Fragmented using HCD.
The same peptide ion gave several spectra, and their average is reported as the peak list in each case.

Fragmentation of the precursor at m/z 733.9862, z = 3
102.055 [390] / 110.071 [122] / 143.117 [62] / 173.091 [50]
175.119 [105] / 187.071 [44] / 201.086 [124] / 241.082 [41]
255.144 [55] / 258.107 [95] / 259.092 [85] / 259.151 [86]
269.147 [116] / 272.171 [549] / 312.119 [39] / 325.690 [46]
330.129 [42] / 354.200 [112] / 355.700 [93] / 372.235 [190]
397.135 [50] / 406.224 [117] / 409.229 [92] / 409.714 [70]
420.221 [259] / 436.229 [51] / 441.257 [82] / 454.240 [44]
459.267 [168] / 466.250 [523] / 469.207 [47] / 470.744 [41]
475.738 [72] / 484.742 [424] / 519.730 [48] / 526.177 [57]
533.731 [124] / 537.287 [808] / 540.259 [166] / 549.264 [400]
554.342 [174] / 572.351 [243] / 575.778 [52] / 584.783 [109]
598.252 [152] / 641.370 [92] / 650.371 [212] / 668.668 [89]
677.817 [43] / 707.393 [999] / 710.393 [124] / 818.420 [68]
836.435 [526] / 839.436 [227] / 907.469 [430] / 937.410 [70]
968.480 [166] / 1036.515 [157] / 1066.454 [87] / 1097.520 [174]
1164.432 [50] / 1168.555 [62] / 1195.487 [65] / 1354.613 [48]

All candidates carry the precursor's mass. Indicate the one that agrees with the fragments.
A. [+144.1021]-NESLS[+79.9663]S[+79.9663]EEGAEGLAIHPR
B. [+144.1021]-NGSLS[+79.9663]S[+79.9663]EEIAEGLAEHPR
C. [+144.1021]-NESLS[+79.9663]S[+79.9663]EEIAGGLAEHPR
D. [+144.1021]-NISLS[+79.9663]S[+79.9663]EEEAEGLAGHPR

D. Matching b and y ions: 4 for A, 4 for B, 7 for C and 19 for D.

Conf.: 0.98
Peak labels: 175.12: y1; 272.17: y2; 409.23: y3; 466.25: y4; 537.29: y5; 269.15: y5++; 650.37: y6; 325.69: y6++; 707.39: y7; 354.20: y7++; 836.44: y8; 907.47: y9; 454.24: y9++; 1036.52: y10; 259.15: b1; 372.24: b2; 459.27: b3; 572.35: b4; 1164.43: b8; 255.14: y2-NH3; 818.42: y8-H2O; 409.71: y8-H2O++; 441.26: b3-H2O; 554.34: b4-H2O; 641.37: b5-H3PO4; 937.41: b7-H3PO4; 1066.45: b8-H3PO4; 1195.49: b9-H3PO4; 173.09: int EA-CO; 187.07: int EG; 201.09: int EA; 241.08: int EE-H2O; 258.11: int AEG; 259.09: int EE; 312.12: int EEA-H2O; 330.13: int EEA; 102.06: immonium E; 110.07: immonium H